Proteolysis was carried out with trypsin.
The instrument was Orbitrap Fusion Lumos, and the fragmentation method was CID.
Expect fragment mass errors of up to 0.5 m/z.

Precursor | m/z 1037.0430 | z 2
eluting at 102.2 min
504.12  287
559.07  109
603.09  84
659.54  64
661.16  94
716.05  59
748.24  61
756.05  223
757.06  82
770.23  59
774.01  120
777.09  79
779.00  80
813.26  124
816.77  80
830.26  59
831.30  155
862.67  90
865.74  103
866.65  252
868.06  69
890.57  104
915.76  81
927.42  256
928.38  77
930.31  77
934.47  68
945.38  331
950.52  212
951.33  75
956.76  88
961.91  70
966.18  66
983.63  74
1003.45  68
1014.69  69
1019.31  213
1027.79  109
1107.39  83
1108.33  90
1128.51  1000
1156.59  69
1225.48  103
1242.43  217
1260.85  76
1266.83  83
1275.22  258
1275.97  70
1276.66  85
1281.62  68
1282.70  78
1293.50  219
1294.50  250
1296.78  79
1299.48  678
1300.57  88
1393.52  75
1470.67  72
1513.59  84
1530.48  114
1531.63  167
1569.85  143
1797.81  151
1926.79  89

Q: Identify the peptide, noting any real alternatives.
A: AIFVETLGNPNSNLVDLEK, 0.99

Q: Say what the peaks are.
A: 504.12 (y4), 603.09 (y5), 661.16 (b6), 748.24 (y14-H2O++), 813.26 (y7-NH3 or b8-H2O), 830.26 (y7), 831.30 (b8), 927.42 (b9-H2O), 945.38 (b9), 1027.79 (p-H2O++), 1128.51 (y10), 1156.59 (b11), 1225.48 (b12-H2O or y11-NH3), 1242.43 (y11), 1281.62 (y12-H2O), 1299.48 (y12), 1300.57 (y12 iso1), 1470.67 (b14), 1513.59 (y14), 1797.81 (b17), 1926.79 (b18)